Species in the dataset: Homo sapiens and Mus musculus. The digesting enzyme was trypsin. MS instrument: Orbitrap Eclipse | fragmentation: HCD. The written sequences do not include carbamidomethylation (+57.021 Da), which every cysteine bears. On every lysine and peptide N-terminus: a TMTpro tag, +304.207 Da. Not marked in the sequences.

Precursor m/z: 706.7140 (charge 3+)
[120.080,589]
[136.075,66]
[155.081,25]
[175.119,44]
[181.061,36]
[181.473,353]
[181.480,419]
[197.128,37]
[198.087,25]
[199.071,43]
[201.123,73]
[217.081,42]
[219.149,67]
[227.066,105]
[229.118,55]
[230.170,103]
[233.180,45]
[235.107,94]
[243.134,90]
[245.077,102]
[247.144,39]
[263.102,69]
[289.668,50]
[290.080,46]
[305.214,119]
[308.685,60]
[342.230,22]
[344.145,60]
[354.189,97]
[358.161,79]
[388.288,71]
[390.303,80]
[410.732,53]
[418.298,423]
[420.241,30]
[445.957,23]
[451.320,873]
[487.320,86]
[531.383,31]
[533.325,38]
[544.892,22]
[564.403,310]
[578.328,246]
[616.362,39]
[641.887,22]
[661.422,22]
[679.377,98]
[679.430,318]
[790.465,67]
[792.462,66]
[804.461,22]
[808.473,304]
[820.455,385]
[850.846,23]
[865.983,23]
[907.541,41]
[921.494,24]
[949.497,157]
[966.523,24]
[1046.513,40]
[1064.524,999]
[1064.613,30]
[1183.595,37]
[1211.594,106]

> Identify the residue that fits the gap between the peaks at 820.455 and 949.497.
Difference 129.042, in line with glutamate (E) (residue mass 129.043).

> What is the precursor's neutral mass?
(m/z − 1.00728) × 3 = 2117.120 Da.

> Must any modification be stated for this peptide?
No.

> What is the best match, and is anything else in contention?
{"LCELEDFVEDLK": "99%"}

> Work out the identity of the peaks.
451.320 -> y1, 564.403 -> y2, 679.430 -> y3, 808.473 -> y4, 907.541 -> y5, 418.298 -> b1, 578.328 -> b2, 820.455 -> b4, 949.497 -> b5, 1064.524 -> b6, 1211.594 -> b7, 661.422 -> y3-H2O, 790.465 -> y4-H2O, 1046.513 -> b6-H2O, 390.303 -> a1, 679.377 -> a3, 792.462 -> a4, 1183.595 -> a7, 201.123 -> internal-VE-CO, 217.081 -> internal-ED-CO, 219.149 -> internal-FV-CO, 227.066 -> internal-ED-H2O, 229.118 -> internal-VE, 235.107 -> internal-DF-CO, 243.134 -> internal-EL, 245.077 -> internal-ED, 247.144 -> internal-FV, 263.102 -> internal-DF, 290.080 -> internal-CE, 344.145 -> internal-VED, 358.161 -> internal-LED, 120.080 -> immonium F, 305.214 -> tag ion